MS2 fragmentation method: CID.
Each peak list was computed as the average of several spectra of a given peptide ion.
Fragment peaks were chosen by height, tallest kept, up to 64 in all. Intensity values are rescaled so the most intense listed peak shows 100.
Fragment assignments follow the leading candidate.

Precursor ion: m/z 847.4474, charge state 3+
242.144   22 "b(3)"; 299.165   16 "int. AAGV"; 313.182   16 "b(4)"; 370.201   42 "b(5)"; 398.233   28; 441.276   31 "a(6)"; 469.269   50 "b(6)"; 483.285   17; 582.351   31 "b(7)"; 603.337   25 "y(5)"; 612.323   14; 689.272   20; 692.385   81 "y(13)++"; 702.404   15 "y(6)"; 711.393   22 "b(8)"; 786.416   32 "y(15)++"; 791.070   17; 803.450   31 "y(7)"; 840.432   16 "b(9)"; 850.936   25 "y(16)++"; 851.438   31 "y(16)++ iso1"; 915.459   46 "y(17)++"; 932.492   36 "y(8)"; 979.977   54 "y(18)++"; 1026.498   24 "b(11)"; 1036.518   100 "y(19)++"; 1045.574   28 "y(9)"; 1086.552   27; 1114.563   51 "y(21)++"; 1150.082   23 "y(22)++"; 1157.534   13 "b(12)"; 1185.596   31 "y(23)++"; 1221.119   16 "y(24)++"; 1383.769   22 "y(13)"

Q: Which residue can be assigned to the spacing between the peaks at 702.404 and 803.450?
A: A gap of 101.046 fits threonine (T), residue mass 101.048.

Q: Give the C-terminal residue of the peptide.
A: It is lysine (K).

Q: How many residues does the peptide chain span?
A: 25 residues in total.

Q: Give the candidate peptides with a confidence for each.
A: VAAAGVLEEEGMPAGLLETVNVDKK (99%)

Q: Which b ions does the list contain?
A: b3, b4, b5, b6, b7, b8, b9, b11 and b12.

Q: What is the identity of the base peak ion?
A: m/z 1036.518 is assigned as y(19)++, that is, the last 19 residues (LEEEGMPAGLLETVNVDKK), charge 2+.